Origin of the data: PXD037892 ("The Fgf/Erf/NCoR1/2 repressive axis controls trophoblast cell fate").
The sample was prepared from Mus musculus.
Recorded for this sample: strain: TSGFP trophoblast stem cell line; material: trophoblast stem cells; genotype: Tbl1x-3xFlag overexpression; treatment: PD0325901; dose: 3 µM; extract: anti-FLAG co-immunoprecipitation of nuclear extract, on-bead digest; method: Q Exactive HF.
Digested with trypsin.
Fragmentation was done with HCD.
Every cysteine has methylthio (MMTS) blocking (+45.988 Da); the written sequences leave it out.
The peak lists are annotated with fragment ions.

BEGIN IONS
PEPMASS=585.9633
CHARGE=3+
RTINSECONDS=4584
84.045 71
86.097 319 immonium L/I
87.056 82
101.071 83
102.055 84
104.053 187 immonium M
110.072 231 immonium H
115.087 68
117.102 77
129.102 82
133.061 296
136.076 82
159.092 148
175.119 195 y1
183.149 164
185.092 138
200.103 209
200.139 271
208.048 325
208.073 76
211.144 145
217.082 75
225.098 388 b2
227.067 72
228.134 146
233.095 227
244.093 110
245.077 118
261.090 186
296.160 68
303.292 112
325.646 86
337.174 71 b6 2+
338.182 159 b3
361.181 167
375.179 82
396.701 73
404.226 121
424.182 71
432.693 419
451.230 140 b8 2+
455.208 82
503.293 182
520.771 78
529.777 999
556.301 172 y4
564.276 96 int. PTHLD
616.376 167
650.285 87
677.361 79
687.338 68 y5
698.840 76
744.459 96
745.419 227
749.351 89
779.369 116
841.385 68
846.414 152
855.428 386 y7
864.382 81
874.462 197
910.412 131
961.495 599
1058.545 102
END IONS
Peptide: SHLPTHLDPAMPFHR
ID confidence: almost certain
Molecular formula: C79H118N24O20S; Calculated monoisotopic mass: 1754.8675 Da; Bond coverage: 7 of 14; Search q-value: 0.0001; Source protein: Nuclear receptor corepressor 1 (Ncor1, Q60974); Protein's organism: Mus musculus
Apparently also in the isolation window: LPSEELVQTR (2+), giving 211.144: b2, 404.226: y3, 503.293: y4, 616.376: y5, 745.419: y6, 874.462: y7, 961.495: y8, 1058.545: y9